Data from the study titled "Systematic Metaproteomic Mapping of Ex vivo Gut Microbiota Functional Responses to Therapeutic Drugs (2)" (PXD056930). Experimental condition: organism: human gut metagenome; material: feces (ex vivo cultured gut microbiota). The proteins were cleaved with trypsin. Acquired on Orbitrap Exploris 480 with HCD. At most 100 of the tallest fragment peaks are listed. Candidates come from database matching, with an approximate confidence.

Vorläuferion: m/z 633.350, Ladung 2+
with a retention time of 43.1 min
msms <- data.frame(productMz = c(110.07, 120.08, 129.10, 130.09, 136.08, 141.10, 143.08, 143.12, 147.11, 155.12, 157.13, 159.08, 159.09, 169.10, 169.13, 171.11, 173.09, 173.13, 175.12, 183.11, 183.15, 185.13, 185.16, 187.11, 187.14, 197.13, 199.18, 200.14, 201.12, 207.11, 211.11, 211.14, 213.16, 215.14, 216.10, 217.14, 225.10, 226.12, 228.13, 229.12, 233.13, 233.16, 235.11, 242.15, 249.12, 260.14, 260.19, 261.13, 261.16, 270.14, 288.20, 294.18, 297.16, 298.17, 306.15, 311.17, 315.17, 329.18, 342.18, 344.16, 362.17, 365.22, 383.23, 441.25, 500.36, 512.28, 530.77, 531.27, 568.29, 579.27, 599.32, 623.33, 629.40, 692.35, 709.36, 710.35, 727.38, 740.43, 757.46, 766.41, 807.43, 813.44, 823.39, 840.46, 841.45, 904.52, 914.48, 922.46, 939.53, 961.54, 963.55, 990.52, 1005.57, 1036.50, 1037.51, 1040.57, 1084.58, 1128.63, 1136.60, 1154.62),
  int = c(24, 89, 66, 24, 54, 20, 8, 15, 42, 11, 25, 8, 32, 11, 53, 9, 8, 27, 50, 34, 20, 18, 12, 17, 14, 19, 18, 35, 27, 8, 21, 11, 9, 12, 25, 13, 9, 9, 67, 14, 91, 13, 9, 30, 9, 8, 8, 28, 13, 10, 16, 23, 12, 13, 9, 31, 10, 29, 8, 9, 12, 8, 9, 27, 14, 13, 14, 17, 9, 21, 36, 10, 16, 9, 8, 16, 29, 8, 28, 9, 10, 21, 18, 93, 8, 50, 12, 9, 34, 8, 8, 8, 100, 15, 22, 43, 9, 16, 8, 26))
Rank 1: M(ox)ITFQEVILR
Assignment confidence: near certain
Modified residues: oxidation on M1 | Share of listed intensity explained: 25% | Bonds covered: 7 of 9 | Measured neutral mass: 1264.685 Da | Order not fixed by the main ion series: M1-I2, V7-I8
Ions assigned: imm F (120.08); y1 (175.12); b2-CH4SO (197.13); a2 (233.13); b2 (261.13); y2 (288.20); b3-CH4SO (298.17); b3-H2O (344.16); b3 (362.17); y4 (500.36); y5 (629.40); y6-NH3 (740.43); y6 (757.46); y7 (904.52); y8 (1005.57)